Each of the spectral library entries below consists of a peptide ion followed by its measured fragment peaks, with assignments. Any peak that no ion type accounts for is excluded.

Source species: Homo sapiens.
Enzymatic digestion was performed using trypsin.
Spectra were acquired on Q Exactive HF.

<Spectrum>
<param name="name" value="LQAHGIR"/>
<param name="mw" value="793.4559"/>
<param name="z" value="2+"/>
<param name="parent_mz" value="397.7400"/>
<mz_array>101.071 110.072 112.087 143.118 158.093 171.113 175.119 181.109 209.103 225.123 241.645 242.150 266.124 277.164 288.203 332.680 345.225 379.210 465.255 482.284 507.262 536.294 553.321 664.355 681.378</mz_array>
<intensity_array>9 38 6 3 7 6 48 3 18 14 31 33 6 9 5 38 40 5 3 37 5 8 100 13 26</intensity_array>
<annotation>"imm Q" "imm H" "imm R-NH3" "internal GI-CO" "y1-NH3+" "internal GI" "y1+" "internal AH-CO" "internal AH" "b2-NH3+" "y4++" "b2+" "internal AHG" "y5++" "y2+" "y6-NH3++" "y3+" "internal AHGI" "y4-NH3+" "y4+" "b5+" "y5-NH3+" "y5+" "y6-NH3+" "y6+"</annotation>
</Spectrum>
ID confidence: fairly confident, 90%